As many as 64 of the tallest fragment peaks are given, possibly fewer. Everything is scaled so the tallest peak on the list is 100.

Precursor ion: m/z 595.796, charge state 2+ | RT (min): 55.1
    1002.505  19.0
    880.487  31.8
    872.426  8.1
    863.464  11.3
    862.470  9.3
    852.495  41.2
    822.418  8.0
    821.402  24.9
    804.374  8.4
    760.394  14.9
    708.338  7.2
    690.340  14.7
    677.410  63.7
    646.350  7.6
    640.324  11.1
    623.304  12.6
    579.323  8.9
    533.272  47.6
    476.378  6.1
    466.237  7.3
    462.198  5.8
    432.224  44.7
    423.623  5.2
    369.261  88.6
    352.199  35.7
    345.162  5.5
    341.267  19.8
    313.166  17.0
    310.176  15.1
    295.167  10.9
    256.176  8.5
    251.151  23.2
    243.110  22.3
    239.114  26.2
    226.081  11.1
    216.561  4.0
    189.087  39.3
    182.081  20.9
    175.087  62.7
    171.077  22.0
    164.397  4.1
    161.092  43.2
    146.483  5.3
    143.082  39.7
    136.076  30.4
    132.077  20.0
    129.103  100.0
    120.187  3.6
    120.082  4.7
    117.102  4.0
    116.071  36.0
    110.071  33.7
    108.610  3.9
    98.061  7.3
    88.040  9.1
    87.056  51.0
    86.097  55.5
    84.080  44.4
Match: STNQNLTHLY
P(correct): 99%
Share of listed intensity explained: 35%; From protein: NACHT, LRR and PYD domains-containing protein 3 (NLRP3, Q96P20); Position in protein: 909-918; Order not fixed by the main ion series: S1-T2, N3-Q4
Assignments:
immonium L/I	86.097
immonium N	87.056
immonium H	110.071
immonium Y	136.076
a2	161.092
b2-H2O	171.077
y1	182.081
b2	189.087
y2	295.167
internal-LTH	352.199
y3	432.224
y4	533.272
y5	646.350
y6	760.394
y8	1002.505

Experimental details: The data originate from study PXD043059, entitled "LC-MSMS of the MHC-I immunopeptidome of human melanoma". The origin of the sample is Homo sapiens. Sample conditions: extract: MHC class I immunoprecipitated peptides. Digestion enzyme: none used. For these measurements the instrument was orbitrap.